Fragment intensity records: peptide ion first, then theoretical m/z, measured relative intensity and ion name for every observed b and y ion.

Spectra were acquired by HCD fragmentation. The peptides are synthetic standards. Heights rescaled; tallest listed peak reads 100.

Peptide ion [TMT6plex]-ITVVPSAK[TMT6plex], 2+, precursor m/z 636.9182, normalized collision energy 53
343.254, 100 (b1);
376.276, 16 (y1);
444.302, 88 (b2);
447.313, 8 (y2);
534.345, 7 (y3);
543.370, 13 (b3);
631.398, 9 (y4);
642.439, 1 (b4)

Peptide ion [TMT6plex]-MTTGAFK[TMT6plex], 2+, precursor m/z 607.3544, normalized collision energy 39
361.211, 100 (b1);
376.276, 84 (y1);
462.258, 46 (b2);
523.344, 51 (y2);
563.306, 24 (b3);
594.381, 21 (y3);
620.328, 30 (b4);
651.403, 46 (y4);
691.365, 42 (b5);
752.450, 34 (y5);
838.433, 19 (b6);
853.498, 50 (y6)

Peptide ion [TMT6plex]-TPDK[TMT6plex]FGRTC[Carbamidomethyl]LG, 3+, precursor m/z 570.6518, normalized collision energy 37
189.123, 5 (y2);
331.218, 43 (b1);
349.154, 3 (y3);
450.202, 1 (y4);
450.781, 25 (b4 2+);
524.316, 21 (b5 2+);
543.298, 43 (b3);
552.826, 18 (b6 2+);
584.329, 98 (y8 2+);
606.303, 1 (y5);
630.877, 1 (b7 2+);
641.842, 5 (y9 2+);
663.324, 7 (y6);
681.401, 4 (b8 2+);
690.369, 100 (y10 2+);
761.416, 1 (b9 2+);
810.393, 8 (y7);
1379.730, 4 (y10)

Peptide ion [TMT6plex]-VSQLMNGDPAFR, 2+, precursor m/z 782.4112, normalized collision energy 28
175.119, 5 (y1);
329.239, 8 (b1);
416.271, 3 (b2);
490.277, 100 (y4);
544.329, 4 (b3);
657.413, 4 (b4);
776.369, 1 (y7);
788.454, 3 (b5);
902.497, 2 (b6);
907.409, 2 (y8);
1074.545, 42 (b8);
1235.584, 3 (y11);
1389.703, 1 (b11)

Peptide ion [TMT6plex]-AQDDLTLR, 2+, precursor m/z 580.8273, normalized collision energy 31
175.119, 50 (y1);
288.203, 5 (y2);
301.207, 14 (b1);
389.251, 3 (y3);
429.266, 7 (b2);
502.335, 100 (y4);
544.293, 54 (b3);
617.362, 53 (y5);
659.320, 100 (b4);
732.389, 6 (y6);
772.404, 23 (b5);
860.447, 10 (y7);
873.452, 33 (b6);
986.536, 22 (b7)

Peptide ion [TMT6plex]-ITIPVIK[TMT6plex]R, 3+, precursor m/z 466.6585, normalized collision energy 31
175.119, 83 (y1);
266.692, 3 (y2 2+);
323.234, 12 (y3 2+);
343.254, 22 (b1);
421.295, 36 (y5 2+);
444.302, 35 (b2);
477.837, 7 (y6 2+);
528.361, 54 (y7 2+);
532.377, 4 (y2);
557.386, 98 (b3);
612.428, 100 (b7 2+);
645.461, 6 (y3);
753.507, 26 (b5);
841.582, 48 (y5);
866.591, 3 (b6);
954.666, 3 (y6);
1055.714, 6 (y7)

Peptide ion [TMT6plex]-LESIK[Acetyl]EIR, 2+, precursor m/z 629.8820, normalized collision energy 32
175.119, 46 (y1);
288.203, 100 (y2);
343.254, 21 (b1);
417.246, 2 (y3);
421.763, 12 (b5 2+);
472.297, 15 (b2);
486.284, 5 (b6 2+);
559.329, 7 (b3);
587.351, 3 (y4);
672.413, 10 (b4);
700.435, 2 (y5);
787.467, 7 (y6);
842.518, 9 (b5);
916.510, 9 (y7);
971.561, 28 (b6);
1084.645, 7 (b7)

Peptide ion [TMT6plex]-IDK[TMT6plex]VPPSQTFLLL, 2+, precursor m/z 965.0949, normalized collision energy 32
245.186, 5 (y2);
343.254, 4 (b1);
458.281, 11 (b2);
598.376, 5 (b7 2+);
662.405, 18 (b8 2+);
712.929, 52 (b9 2+);
786.464, 100 (b10 2+);
815.539, 10 (b3);
843.006, 96 (b11 2+);
899.548, 26 (b12 2+);
914.608, 28 (b4);
1011.660, 1 (b5);
1015.582, 11 (y9);
1323.804, 1 (b8)

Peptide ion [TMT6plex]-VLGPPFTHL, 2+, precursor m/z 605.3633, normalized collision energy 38
269.161, 73 (y2);
329.239, 32 (b1);
370.208, 16 (y3);
442.323, 33 (b2);
499.344, 100 (b3);
539.816, 7 (b8 2+);
596.397, 15 (b4);
614.330, 3 (y5);
711.382, 8 (y6);
768.404, 3 (y7);
840.518, 35 (b6);
881.488, 3 (y8);
941.566, 38 (b7)

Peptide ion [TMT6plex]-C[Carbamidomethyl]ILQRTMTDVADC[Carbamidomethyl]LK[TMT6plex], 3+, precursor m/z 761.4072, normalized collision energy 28
376.276, 51 (y1);
390.201, 13 (b1);
450.768, 7 (b5 2+);
489.360, 16 (y2);
501.292, 2 (b6 2+);
503.285, 11 (b2);
566.812, 4 (b7 2+);
616.369, 11 (b3);
617.336, 5 (b8 2+);
649.390, 45 (y3);
674.849, 100 (b9 2+);
724.384, 13 (b10 2+);
744.428, 11 (b4);
759.902, 11 (b11 2+);
764.417, 22 (y4);
817.416, 53 (b12 2+);
833.926, 4 (y12 2+);
835.455, 24 (y5);
890.468, 7 (y13 2+);
897.431, 7 (b13 2+);
934.523, 42 (y6);
947.010, 9 (y14 2+);
953.973, 5 (b14 2+);
1049.550, 7 (y7);
1150.598, 5 (y8);
1281.638, 4 (y9);
1348.691, 9 (b9);
1382.686, 5 (y10)

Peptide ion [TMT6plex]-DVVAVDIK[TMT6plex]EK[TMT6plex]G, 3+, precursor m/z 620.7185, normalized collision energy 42
345.197, 100 (b1);
433.297, 31 (y2);
444.266, 63 (b2);
460.302, 10 (y4 2+);
516.845, 77 (y5 2+);
543.334, 57 (b3);
562.340, 24 (y3);
574.358, 9 (y6 2+);
614.371, 50 (b4);
623.892, 8 (y7 2+);
649.908, 6 (b8 2+);
659.411, 16 (y8 2+);
708.945, 12 (y9 2+);
713.440, 18 (b5);
714.429, 12 (b9 2+);
758.479, 10 (y10 2+);
828.466, 52 (b6);
919.598, 7 (y4);
941.551, 6 (b7);
1032.682, 4 (y5);
1147.709, 7 (y6);
1246.777, 3 (y7);
1317.814, 6 (y8)

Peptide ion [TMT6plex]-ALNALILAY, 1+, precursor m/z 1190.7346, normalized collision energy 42
301.207, 43 (b1);
414.291, 30 (b2);
528.334, 100 (b3);
599.371, 84 (b4);
712.456, 34 (b5);
825.540, 6 (b6)

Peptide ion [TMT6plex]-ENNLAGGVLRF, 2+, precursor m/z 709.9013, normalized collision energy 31
166.086, 12 (y1);
322.187, 8 (y2);
359.213, 46 (b1);
360.214, 6 (y7 2+);
435.271, 8 (y3);
473.256, 21 (b2);
587.299, 47 (b3);
591.361, 5 (y5);
627.362, 99 (b10 2+);
648.383, 29 (y6);
700.383, 55 (b4);
719.420, 47 (y7);
771.420, 55 (b5);
828.441, 25 (b6);
832.504, 23 (y8);
885.463, 100 (b7);
946.547, 20 (y9);
984.531, 83 (b8);
1060.590, 56 (y10);
1097.615, 31 (b9)

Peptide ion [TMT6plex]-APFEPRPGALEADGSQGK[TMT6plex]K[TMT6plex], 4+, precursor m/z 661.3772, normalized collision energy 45
301.207, 100 (b1);
367.270, 2 (y2 2+);
376.276, 38 (y1);
395.781, 8 (y3 2+);
398.260, 11 (b2);
459.810, 5 (y4 2+);
464.266, 5 (b6 2+);
503.326, 3 (y5 2+);
531.837, 37 (y6 2+);
545.328, 32 (b3);
576.822, 2 (b9 2+);
589.351, 5 (y7 2+);
624.869, 11 (y8 2+);
657.046, 18 (y15 3+);
674.371, 67 (b4);
689.391, 7 (y9 2+);
697.885, 5 (b11 2+);
733.404, 2 (b12 2+);
733.534, 2 (y2);
745.933, 4 (y10 2+);
749.083, 1 (y17 3+);
771.424, 4 (b5);
781.451, 9 (y11 2+);
790.555, 8 (y3);
790.917, 8 (b13 2+);
809.962, 4 (y12 2+);
819.428, 3 (b14 2+);
858.488, 12 (y13 2+);
955.484, 1 (b17 2+);
985.065, 2 (y15 2+);
1024.578, 1 (b7);
1062.667, 6 (y6);
1177.694, 3 (y7);
1248.731, 4 (y8);
1377.774, 2 (y9);
1580.827, 3 (b13);
1637.849, 2 (b14)